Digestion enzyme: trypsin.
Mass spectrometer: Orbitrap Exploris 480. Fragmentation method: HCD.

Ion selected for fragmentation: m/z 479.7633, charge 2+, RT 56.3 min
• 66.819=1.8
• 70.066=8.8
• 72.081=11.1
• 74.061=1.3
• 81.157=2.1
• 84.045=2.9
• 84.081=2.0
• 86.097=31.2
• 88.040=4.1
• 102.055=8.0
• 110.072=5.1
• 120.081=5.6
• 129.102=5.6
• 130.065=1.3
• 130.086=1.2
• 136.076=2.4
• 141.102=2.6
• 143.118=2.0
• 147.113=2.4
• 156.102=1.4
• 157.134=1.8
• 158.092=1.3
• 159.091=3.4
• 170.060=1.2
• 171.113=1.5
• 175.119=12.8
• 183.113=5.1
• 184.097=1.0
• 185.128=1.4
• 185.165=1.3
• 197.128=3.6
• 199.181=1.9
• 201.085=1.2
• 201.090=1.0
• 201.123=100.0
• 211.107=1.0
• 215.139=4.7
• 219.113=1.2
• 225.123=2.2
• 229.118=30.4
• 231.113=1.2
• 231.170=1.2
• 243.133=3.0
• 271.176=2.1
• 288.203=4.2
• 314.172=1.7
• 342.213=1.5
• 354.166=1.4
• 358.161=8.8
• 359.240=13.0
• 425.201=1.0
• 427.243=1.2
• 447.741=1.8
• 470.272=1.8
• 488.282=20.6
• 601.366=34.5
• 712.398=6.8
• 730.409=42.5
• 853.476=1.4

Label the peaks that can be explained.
[(175.119, "y1 +R"), (288.203, "y2 +L"), (359.240, "y3 +A"), (488.282, "y4 +E"), (601.366, "y5 +L"), (730.409, "y6 +E"), (229.118, "b2 +DL"), (358.161, "b3 +E"), (158.092, "y1-NH3"), (271.176, "y2-NH3"), (342.213, "y3-NH3"), (470.272, "y4-H2O"), (712.398, "y6-H2O"), (211.107, "b2-H2O"), (88.040, "a1"), (201.123, "a2"), (157.134, "int. AL-CO"), (185.128, "int. AL"), (201.085, "int. EA"), (215.139, "int. LE-CO"), (225.123, "int. LE-H2O"), (243.133, "int. LE"), (314.172, "int. LEA"), (84.045, "immonium E-H2O"), (86.097, "immonium L/I"), (102.055, "immonium E")]

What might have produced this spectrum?
DLELEALR (0.99)

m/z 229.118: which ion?
For m/z 229.118, the assignment is b2: the first 2 residues (DL), charge 1+.

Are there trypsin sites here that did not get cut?
No site was missed.

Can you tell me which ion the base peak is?
For m/z 201.123, the assignment is a2: the first 2 residues (DL), charge 1+, minus CO.